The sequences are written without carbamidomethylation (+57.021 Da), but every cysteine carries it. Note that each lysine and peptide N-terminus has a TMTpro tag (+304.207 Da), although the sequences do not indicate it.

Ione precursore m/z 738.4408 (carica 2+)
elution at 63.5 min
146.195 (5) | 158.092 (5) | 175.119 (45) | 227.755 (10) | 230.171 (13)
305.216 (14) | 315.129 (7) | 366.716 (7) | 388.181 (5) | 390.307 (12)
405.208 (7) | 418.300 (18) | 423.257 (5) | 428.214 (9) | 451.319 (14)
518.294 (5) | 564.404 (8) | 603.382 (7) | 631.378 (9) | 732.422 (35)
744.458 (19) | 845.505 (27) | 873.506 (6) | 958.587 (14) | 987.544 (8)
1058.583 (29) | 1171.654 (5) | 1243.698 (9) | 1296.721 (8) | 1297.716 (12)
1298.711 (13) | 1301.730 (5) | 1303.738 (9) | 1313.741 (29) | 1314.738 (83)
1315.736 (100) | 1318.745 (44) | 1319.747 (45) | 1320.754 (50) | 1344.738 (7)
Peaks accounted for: 175.119 [y1], 405.208 [y3], 518.294 [y4], 631.378 [y5], 744.458 [y6], 873.506 [y7], 987.544 [y8], 1058.583 [y9], 418.300 [b1], 603.382 [b3], 732.422 [b4], 845.505 [b5], 958.587 [b6], 158.092 [y1-NH3], 388.181 [y3-NH3], 390.307 [a1], 315.129 [internal ANE], 428.214 [internal ANEL], 305.216 [cleaved tag]
Candidate: IANELLLTER
Match confidence: 99%
Runners-up: n/a
Mods: only the fixed ones
Chemical formula: C59[13C]7H115N15[15N]2O20
Bonds covered: 8 of 9
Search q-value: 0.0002
Protein match: FYVE, RhoGEF and PH domain-containing protein 4 (FGD4, Q96M96)
Protein positions: 210-219
Measured neutral mass: 1474.867 Da
Stretches of unproven order: T8-E9

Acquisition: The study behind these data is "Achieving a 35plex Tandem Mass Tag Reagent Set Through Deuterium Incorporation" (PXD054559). The biological source of the sample is Homo sapiens. Conditions of this sample: material: cells. Proteins were digested with trypsin. Fragmentation technique: HCD.